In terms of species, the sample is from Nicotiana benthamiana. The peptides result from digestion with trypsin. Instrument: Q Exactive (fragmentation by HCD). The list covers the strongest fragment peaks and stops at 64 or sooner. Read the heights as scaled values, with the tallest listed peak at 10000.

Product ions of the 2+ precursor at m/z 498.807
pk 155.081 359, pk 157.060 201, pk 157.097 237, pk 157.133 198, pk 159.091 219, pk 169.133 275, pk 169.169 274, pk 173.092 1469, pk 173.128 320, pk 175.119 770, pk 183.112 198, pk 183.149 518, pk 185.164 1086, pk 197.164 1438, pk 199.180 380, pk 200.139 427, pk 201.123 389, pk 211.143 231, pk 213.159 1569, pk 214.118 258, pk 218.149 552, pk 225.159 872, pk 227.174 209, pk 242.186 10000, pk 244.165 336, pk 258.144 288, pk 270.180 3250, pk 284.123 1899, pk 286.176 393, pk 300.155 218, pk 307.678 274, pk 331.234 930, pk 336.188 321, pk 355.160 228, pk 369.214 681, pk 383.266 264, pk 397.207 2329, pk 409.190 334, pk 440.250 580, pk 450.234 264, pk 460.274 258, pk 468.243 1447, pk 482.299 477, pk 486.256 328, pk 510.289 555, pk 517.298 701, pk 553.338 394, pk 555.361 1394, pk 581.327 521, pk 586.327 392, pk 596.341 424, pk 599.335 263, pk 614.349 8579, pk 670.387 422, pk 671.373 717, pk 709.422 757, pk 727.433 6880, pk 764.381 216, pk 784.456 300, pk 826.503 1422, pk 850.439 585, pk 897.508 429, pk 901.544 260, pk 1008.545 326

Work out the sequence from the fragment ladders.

The precursor sits at m/z 498.807 with charge 2+, so the neutral mass is 995.599 Da.

For the y series, read from the C-terminus and start from water plus a proton (19.018):
y2 218.149: +199.131 = possibly A + K
y3 331.234: +113.085 = L/I
y4 460.274: +129.040 = E
y5 517.298: +57.024 = G
y6 614.349: +97.051 = P
y7 727.433: +113.084 = L/I
y8 826.503: +99.070 = V
Delta (MH+ - last y): 170.10 = L/I with the terminal +57.02

b ladder as read from the N-terminus, with a proton (1.007) as the base:
b2 270.180: +269.173 = possibly L/I + R
b3 383.266: +113.086 = L/I

What the steps support is [+57.0215]-LVLPGEL<199.131>; they leave the rest open. Any L could be I.

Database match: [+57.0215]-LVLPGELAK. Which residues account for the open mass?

Gap 199.131 -> AK (199.132)
The peptide's calculated mass is 995.602 Da.

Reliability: 85%
Peak assignments:
  242.19 a2
  614.35 y6
  727.43 y7
  270.18 b2
  397.21 int LPGE
  284.12 int PGE
  213.16 int VL
  468.24 int PGELA
  826.50 y8
  185.16 int VL-28
  331.23 y3
  709.42 y7-18
  517.30 y5
  218.15 y2
  183.15 int LP-28
  200.14 y2-18
  596.34 y6-18
  201.12 y2-17
  155.08 int PG
  307.68 y6(2+)
  383.27 b3
  460.27 y4
  211.14 int LP
  300.16 int GEL